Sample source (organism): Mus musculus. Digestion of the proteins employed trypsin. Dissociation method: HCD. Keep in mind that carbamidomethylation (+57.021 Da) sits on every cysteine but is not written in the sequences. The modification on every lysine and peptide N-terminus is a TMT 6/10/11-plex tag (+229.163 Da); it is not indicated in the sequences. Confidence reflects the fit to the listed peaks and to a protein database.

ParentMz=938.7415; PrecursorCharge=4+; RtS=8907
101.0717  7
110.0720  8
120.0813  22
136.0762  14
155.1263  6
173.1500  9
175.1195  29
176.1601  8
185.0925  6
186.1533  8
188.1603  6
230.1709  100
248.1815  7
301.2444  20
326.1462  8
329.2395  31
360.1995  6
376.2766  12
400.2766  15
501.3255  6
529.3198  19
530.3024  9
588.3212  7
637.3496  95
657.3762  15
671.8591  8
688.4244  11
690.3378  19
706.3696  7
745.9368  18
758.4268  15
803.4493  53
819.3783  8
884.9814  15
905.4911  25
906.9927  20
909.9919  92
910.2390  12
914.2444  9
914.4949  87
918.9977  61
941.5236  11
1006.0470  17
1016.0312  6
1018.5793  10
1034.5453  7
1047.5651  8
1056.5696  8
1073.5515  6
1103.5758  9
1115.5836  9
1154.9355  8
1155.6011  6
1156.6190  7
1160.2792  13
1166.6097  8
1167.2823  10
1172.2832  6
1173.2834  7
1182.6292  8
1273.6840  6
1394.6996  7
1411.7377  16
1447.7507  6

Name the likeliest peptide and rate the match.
{"VAEQTFIKDDYLETLSS[Phospho]PKECGLGQR": "90%", "VAEQTFIKDDYLET[Phospho]LSSPKECGLGQR": "5%"}

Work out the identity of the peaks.
imm Q at 101.0717; imm F at 120.0813; imm Y at 136.0762; y1 at 175.1195; tag ion at 230.1709; a1 at 301.2444; b1 at 329.2395; y3 at 360.1995; b2 at 400.2766; a3 at 501.3255; b3 at 529.3198; y5 at 530.3024; internal-KDD at 588.3212; y9++ at 637.3496; b4 at 657.3762; y10-H3PO4++ at 671.8591; b8++ at 688.4244; y6 at 690.3378; b9++ at 745.9368; b5 at 758.4268; b10++ at 803.4493; y7 at 819.3783; b11++ at 884.9814; b6 at 905.4911; p-H3PO4++++ at 914.2444; internal-PKECGL at 914.4949; b12++ at 941.5236; b13++ at 1006.0470; b7 at 1018.5793; b14-H2O++ at 1047.5651; b14++ at 1056.5696; b16++ at 1156.6190; y9 at 1273.6840